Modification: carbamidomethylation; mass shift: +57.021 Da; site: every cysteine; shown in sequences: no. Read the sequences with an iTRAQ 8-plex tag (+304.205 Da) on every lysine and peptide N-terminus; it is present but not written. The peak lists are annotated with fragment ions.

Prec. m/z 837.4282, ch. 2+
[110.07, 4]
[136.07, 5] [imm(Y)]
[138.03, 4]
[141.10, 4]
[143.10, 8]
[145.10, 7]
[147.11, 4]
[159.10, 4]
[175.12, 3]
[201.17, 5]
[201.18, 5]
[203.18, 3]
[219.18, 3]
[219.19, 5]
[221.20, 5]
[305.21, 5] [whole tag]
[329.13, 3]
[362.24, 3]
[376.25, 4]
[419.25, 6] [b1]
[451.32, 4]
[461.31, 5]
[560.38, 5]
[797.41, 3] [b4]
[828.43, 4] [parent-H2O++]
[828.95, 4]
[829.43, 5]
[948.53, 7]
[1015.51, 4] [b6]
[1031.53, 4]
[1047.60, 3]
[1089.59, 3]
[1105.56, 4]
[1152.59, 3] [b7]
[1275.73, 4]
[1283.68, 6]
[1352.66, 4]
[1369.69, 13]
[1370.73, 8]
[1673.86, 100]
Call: NYTNAFHALYR (prob. 90%)
Modified residues: only the fixed ones
Theoretical neutral mass: 1672.8628 Da
Precursor error: -12.5 ppm
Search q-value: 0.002

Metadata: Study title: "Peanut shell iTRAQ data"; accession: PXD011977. This sample is of Arachis hypogaea origin. Proteomic identification and quantitation of peanut shells under different treatment conditions. Samples were iTRAQ-labelled, pooled into two multiplexed sets, and each set was separated into high-pH reversed-phase fractions analysed by LC-MS/MS. Digest: trypsin. MS used: TripleTOF 5600.